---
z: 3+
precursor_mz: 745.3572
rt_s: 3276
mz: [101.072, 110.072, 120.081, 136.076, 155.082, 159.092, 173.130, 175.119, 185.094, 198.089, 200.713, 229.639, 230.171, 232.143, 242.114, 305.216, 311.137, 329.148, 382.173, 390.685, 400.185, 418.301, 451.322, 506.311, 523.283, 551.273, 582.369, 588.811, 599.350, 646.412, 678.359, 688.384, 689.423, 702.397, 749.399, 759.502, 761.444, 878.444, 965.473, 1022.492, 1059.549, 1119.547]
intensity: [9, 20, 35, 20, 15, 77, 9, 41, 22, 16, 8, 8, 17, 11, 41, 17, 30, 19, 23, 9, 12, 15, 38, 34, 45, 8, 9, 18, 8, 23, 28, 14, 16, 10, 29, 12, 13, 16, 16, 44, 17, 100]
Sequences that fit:
1. (ac)-AAGSASSLGGGAWPGSEAGDFLAR, 99%
Modifications: acetylation on the N-terminus
Calculated mass: 2233.0400 Da
Mass error: +4.4 ppm
Backbone bonds with an ion: 12 of 23
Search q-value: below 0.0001
Precursor neutral mass: 2233.050 Da
Assignments:
F immonium: 120.081
internal PG: 155.082
W immonium: 159.092
y_1: 175.119
b_2: 185.094
b_3: 242.114
b_4-18: 311.137
b_4: 329.148
b_5-18: 382.173
b_5: 400.185
y_4: 506.311
y_11-18^2: 551.273
y_6: 678.359
y_7: 749.399
y_8: 878.444
y_9: 965.473
y_10: 1022.492
y_11: 1119.547

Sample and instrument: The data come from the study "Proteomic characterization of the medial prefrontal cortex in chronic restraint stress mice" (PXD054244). The sample comes from Mus musculus. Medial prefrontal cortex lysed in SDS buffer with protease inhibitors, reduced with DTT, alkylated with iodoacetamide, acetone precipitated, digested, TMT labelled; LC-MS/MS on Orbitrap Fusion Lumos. Sample conditions: material: medial prefrontal cortex. Digest: trypsin. Recorded on Orbitrap Fusion Lumos.